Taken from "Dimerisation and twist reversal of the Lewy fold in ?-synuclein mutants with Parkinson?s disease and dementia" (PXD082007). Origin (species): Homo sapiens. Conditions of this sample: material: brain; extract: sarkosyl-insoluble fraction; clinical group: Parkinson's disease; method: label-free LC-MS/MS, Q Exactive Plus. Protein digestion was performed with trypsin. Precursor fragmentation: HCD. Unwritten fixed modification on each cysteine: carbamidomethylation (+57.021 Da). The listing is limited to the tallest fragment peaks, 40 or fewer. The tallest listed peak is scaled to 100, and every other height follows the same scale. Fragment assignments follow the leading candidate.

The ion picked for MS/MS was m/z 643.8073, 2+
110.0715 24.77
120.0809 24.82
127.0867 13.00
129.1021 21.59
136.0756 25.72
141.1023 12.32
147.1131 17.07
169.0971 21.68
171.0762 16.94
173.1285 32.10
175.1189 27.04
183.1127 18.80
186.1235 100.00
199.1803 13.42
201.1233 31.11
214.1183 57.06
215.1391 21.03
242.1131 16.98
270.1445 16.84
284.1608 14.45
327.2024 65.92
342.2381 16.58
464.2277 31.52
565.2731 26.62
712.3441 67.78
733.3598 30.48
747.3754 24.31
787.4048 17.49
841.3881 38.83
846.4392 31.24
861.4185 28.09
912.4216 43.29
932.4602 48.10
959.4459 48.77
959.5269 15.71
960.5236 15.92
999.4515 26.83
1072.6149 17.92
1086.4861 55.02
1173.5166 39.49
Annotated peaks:
y1+: 175.1189
y4+: 464.2277
y5+: 565.2731
y6+: 712.3441
y7+: 841.3881
y8+: 912.4216
y9+: 999.4515
y10+: 1086.4861
y11+: 1173.5166
b2+: 201.1233
b2-H2O+: 183.1127
b3-H2O+: 270.1445
a2+: 173.1285
F immonium: 120.0809
Candidate: LSSSAEFTGMTR
Estimated probability: 99%
Competing matches: none found
Explained intensity: 39% | From protein: Leucine--tRNA ligase, mitochondrial (LARS2, Q15031) | Residues: 408-419 | Organism: Homo sapiens | Observed mass: 1285.600 Da | Residues whose order the peaks leave open: G9-T11